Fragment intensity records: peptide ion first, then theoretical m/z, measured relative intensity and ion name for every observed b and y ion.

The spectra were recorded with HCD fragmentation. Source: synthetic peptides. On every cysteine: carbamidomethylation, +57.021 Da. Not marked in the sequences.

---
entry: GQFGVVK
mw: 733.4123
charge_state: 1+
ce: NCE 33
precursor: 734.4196
ions:
  147.113: 38  # y1
  186.087: 100  # b2
  246.181: 94  # y2
  333.156: 34  # b3
  345.250: 28  # y3
  390.177: 95  # b4
  402.271: 71  # y4
  489.246: 92  # b5
  549.340: 87  # y5
  588.314: 16  # b6
  677.398: 4  # y6

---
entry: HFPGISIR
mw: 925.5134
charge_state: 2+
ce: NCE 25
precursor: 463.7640
ions:
  175.119: 1  # y1
  285.135: 59  # b2
  321.700: 2  # y6^2
  395.235: 4  # y7^2
  545.341: 1  # y5
  642.393: 100  # y6
  789.462: 11  # y7

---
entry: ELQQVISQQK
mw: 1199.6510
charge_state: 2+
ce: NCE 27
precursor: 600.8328
ions:
  147.113: 9  # y1
  243.134: 10  # b2
  275.171: 11  # y2
  371.193: 12  # b3
  403.230: 10  # y3
  415.740: 3  # y7^2
  479.769: 23  # y8^2
  490.262: 100  # y4
  499.251: 10  # b4
  536.311: 4  # y9^2
  598.320: 18  # b5
  603.346: 95  # y5
  702.414: 44  # y6
  711.404: 6  # b6
  798.436: 1  # b7
  830.473: 44  # y7
  958.532: 16  # y8
  1054.553: 1  # b9

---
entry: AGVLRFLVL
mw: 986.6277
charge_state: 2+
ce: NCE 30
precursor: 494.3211
ions:
  129.066: 3  # b2
  132.102: 40  # y1
  228.134: 7  # b3
  231.170: 29  # y2
  322.698: 3  # b6^2
  379.240: 10  # b7^2
  497.319: 14  # b5
  644.388: 16  # b6
  647.424: 11  # y5
  757.472: 100  # b7
  760.508: 27  # y6
  856.540: 60  # b8
  859.576: 5  # y7
  916.598: 7  # y8

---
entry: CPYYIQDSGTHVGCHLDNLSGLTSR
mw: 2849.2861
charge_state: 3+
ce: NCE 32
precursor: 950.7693
ions:
  175.119: 24  # y1
  258.091: 21  # b2
  262.151: 5  # y2
  421.154: 100  # b3
  533.304: 7  # y5
  584.217: 26  # b4
  620.336: 21  # y6
  697.301: 7  # b5
  715.346: 5  # y13^2
  733.420: 10  # y7
  764.880: 10  # y14^2
  833.410: 26  # y15^2
  847.463: 38  # y8
  883.934: 5  # y16^2
  912.445: 14  # y17^2
  955.961: 40  # y18^2
  962.490: 36  # y9
  1013.474: 21  # y19^2
  1075.574: 24  # y10
  1077.503: 24  # y20^2
  1134.045: 40  # y21^2
  1212.633: 14  # y11
  1215.577: 31  # y22^2
  1297.109: 12  # y23^2
  1429.685: 45  # y13
  1528.754: 19  # y14

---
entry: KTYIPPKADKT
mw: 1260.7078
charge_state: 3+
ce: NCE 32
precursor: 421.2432
ions:
  120.066: 32  # y1
  230.150: 7  # b2
  248.160: 9  # y2
  330.190: 5  # y6^2
  363.187: 4  # y3
  378.716: 47  # y7^2
  393.213: 11  # b3
  434.225: 16  # y4
  435.258: 2  # y8^2
  506.297: 43  # b4
  507.785: 3  # b9^2
  516.790: 2  # y9^2
  562.320: 18  # y5
  567.314: 4  # y10^2
  571.832: 3  # b10^2
  603.350: 6  # b5
  659.372: 41  # y6
  700.403: 2  # b6
  756.425: 100  # y7
  869.509: 7  # y8
  1014.562: 2  # b9
  1032.572: 2  # y9

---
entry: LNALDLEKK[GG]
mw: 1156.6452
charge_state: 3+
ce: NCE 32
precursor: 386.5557
ions:
  228.134: 87  # b2
  261.156: 46  # y1
  299.171: 60  # b3
  389.251: 90  # y2
  465.766: 6  # y7^2
  518.293: 46  # y3
  527.282: 7  # b5
  631.377: 48  # y4
  746.404: 100  # y5
  859.488: 26  # y6
  930.525: 16  # y7

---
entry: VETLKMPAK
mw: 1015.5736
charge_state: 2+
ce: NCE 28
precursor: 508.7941
ions:
  147.113: 100  # y1
  218.150: 5  # y2
  229.118: 78  # b2
  287.673: 1  # y5^2
  315.203: 39  # y3
  330.166: 23  # b3
  344.215: 1  # y6^2
  394.739: 60  # y7^2
  400.223: 2  # b7^2
  443.250: 4  # b4
  446.243: 28  # y4
  459.260: 47  # y8^2
  571.345: 4  # b5
  574.338: 33  # y5
  687.422: 23  # y6
  702.385: 13  # b6
  788.470: 90  # y7
  799.438: 2  # b7
  870.475: 10  # b8
  917.512: 20  # y8